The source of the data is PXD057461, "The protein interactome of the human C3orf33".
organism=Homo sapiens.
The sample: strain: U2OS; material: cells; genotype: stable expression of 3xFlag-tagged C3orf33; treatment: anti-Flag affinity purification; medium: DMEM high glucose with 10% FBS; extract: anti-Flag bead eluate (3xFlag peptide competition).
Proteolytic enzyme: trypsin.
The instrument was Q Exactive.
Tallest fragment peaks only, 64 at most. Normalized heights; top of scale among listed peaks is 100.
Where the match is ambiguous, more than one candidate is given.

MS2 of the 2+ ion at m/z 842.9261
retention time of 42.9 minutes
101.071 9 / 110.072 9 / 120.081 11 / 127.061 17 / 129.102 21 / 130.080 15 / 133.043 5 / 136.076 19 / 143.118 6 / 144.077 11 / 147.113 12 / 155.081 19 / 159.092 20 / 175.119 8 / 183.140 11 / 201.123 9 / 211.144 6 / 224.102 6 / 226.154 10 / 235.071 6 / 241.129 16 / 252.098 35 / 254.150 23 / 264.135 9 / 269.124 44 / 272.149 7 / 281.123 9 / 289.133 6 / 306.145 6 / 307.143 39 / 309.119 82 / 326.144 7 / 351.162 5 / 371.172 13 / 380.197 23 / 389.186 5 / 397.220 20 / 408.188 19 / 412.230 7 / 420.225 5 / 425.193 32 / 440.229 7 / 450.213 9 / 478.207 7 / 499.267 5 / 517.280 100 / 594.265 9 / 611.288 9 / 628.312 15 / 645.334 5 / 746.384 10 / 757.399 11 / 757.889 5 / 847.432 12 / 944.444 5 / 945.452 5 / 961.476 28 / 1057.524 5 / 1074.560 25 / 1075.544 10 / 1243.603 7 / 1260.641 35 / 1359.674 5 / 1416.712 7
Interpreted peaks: -
Leading candidate: no confident match
Precursor neutral mass: 1683.838 Da